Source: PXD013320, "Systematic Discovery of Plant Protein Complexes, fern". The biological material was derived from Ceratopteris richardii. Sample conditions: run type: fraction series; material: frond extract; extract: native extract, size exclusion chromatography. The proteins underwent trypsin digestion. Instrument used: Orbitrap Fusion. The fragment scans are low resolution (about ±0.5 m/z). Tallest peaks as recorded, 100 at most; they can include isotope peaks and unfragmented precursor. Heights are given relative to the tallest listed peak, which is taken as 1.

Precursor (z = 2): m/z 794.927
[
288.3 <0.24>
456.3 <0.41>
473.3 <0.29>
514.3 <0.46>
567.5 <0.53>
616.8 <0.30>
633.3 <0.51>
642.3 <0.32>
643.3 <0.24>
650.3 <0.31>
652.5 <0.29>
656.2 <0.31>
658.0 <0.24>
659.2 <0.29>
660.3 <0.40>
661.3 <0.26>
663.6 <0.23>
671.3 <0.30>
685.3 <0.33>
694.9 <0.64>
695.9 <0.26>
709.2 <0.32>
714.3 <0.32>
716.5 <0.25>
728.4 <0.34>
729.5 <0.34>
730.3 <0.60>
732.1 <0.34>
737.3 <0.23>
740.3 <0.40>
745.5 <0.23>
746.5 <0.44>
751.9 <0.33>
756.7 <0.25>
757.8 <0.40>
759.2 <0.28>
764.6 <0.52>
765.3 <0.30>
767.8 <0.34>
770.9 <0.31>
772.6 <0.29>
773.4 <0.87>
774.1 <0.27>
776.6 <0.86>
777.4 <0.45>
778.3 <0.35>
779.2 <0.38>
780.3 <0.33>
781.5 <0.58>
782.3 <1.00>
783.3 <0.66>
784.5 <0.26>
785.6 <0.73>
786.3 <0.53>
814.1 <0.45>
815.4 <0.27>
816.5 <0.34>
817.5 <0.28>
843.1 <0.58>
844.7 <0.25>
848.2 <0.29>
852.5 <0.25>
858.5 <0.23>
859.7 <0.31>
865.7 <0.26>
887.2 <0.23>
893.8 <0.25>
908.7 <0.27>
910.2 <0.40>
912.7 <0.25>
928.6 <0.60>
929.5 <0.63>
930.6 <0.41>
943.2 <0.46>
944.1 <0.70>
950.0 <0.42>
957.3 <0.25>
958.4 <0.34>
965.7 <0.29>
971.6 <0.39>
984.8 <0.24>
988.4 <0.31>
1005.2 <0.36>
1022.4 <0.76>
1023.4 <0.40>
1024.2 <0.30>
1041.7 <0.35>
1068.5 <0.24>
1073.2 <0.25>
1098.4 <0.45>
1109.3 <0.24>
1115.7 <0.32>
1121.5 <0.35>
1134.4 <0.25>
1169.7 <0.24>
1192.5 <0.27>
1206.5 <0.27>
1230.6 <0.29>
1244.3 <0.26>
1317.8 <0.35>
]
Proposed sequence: LAVIAVFESWNSPR [0.99]
Modifications: none | Cleavages seen: 9 of 13 | Protein: Pyruvate, phosphate dikinase (KP509_21G000900, A0A8T2S8S2) | Species: Ceratopteris richardii | Stretches of unproven order: L1-I4, P13-R14
Ions assigned: 473.3 y4, 659.2 y5, 746.5 y6, 1022.4 y8, 1121.5 y9, 1192.5 y10, 567.5 b6, 714.3 b7, 1230.6 b11, 1317.8 b12, 858.5 y7-NH3, 912.7 b9-H2O, 786.3 prec-H2O²⁺, 1023.4 y8 iso1